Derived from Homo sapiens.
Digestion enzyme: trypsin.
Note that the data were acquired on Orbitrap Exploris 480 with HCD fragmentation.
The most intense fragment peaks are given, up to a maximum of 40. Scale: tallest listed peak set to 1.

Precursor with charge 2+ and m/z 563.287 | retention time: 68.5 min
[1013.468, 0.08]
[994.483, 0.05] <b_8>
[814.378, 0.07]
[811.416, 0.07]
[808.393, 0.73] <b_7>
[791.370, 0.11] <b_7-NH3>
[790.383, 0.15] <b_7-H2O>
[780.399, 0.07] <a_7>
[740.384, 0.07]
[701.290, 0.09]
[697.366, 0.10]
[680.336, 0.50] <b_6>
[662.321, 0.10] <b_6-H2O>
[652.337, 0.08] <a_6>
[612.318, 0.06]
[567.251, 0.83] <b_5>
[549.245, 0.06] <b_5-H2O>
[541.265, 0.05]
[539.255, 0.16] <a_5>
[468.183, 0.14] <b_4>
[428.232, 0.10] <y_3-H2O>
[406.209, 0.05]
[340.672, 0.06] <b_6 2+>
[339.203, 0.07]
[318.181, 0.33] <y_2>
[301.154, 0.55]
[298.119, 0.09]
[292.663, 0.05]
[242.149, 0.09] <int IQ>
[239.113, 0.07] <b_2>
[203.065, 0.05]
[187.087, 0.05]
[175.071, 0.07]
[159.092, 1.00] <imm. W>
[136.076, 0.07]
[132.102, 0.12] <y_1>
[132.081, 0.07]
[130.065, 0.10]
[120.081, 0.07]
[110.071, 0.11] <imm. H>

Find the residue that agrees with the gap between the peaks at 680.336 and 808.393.
The gap equals 128.057 and corresponds to glutamine (Q), which has a residue mass of 128.059.

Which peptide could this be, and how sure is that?
HTDNVIQWL
Confidence: 99%
Next best: none close

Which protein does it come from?
Ras GTPase-activating-like protein IQGAP1 (IQGAP1, P46940), residues 112 to 120.

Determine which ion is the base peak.
The peak at m/z 159.092 comes from imm. W, that is, the immonium ion of tryptophan.